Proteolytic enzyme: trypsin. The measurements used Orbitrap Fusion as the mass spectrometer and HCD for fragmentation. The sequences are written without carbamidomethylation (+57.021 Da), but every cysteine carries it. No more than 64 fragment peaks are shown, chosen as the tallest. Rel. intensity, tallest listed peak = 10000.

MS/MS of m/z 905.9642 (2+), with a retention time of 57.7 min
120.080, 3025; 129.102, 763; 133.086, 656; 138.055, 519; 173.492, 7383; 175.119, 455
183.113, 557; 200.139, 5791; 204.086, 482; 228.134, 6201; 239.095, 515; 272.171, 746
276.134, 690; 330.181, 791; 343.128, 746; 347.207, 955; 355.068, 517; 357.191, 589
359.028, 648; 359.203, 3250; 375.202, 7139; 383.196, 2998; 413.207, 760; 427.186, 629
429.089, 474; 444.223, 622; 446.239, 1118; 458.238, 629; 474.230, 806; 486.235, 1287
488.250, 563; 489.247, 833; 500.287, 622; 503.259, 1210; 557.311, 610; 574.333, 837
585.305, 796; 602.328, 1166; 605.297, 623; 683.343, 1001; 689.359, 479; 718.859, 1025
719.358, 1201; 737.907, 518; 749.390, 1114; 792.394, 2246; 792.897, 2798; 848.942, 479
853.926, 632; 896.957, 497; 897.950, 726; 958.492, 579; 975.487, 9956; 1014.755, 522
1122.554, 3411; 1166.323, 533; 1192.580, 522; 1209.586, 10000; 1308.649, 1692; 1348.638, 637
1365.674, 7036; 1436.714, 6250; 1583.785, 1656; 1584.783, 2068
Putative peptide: NLFAGVSFPEFKDSPR - confident
Molecular formula: C84H123N21O24; Precursor error: +4.9 ppm; Backbone bonds with an ion: 14 of 15; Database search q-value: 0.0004; Observed mass: 1809.914 Da
Peak annotations: 175.119 is y1; 272.171 is y2; 359.203 is y3; 474.230 is y4; 749.390 is y6; 975.487 is y8; 488.250 is y8++; 1122.554 is y9; 605.297 is y10++; 1308.649 is y11; 1365.674 is y12; 683.343 is y12++; 1436.714 is y13; 718.859 is y13++; 1583.785 is y14; 792.394 is y14++; 848.942 is y15++; 228.134 is b2; 375.202 is b3; 446.239 is b4; 503.259 is b5; 602.328 is b6; 689.359 is b7; 1209.586 is b11; 1348.638 is y12-NH3; 357.191 is b3-H2O; 486.235 is b5-NH3; 585.305 is b6-NH3; 200.139 is a2; 347.207 is a3; 574.333 is a6; 896.957 is parent-H2O++; 276.134 is FAG internal; 120.080 is imm F; 719.358 is y13++ iso1; 792.897 is y14++ iso1; 1584.783 is y14 iso1